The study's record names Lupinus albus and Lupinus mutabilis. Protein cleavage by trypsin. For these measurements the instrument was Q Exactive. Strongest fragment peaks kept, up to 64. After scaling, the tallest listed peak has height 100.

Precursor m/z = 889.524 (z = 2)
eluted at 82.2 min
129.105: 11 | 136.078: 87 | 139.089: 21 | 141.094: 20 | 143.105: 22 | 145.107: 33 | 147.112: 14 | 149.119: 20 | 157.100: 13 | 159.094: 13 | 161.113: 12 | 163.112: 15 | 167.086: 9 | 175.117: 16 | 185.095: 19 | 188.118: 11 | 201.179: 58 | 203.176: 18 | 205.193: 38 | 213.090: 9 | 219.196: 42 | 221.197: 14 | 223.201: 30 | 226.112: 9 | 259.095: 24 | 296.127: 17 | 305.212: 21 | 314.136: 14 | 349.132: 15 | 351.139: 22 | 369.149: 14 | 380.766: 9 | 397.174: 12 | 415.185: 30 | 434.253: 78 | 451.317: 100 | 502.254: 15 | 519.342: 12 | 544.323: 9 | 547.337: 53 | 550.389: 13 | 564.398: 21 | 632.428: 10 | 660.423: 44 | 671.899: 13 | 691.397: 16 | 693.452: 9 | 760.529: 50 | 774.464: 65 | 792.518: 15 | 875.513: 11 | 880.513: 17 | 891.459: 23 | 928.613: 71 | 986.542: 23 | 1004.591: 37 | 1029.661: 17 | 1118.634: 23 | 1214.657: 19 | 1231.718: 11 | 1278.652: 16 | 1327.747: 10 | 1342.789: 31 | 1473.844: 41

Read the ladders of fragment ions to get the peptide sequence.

The precursor has m/z 889.524 and charge 2+, which gives a neutral mass of 1777.033 Da.

The y series goes from the C-terminus, and its starting value is water plus a proton (19.018):
y1 451.317: +432.299 = K(+304.21)
y2 564.398: +113.081 = L/I
y3 693.452: +129.054 = E
y4 792.518: +99.066 = V
y6 1004.591: +212.073 = a mass that would fit D + P
y7 1118.634: +114.043 = N
y8 1231.718: +113.084 = L/I
From the last y ion up to MH+: 546.32 = a mass that would fit E + L/I, or N + Q, after taking off the terminal +304.21

b series | from N-terminus | start H+ (1.007):
b1 434.253: +433.246 = E with the terminal +304.21
b2 547.337: +113.084 = L/I
b3 660.423: +113.086 = L/I
b4 774.464: +114.041 = N
b6 986.542: +212.078 = a mass that would fit D + P
b8 1214.657: +228.115 = a mass that would fit D + L/I, or E + V
b9 1327.747: +113.090 = L/I
How far from the last b ion to MH+ minus water? 432.28 = K(+304.21)

Combined: [iTRAQ8plex]-ELLN[212.078]VELK[iTRAQ8plex]. These steps give only the mass of each gap. Any L could be I.

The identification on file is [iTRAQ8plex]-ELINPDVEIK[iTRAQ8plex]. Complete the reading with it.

212.078 = PD (calculated 212.080)
Total: 1777.045 Da calculated, 1777.033 Da from the precursor.

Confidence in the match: 90%
Ions assigned:
451.317 y1
564.398 y2
693.452 y3
792.518 y4
1004.591 y6
1118.634 y7
1231.718 y8
434.253 b1
547.337 b2
660.423 b3
774.464 b4
986.542 b6
1214.657 b8
1327.747 b9
519.342 a2
632.428 a3
880.513 precursor-H2O^2+
305.212 whole tag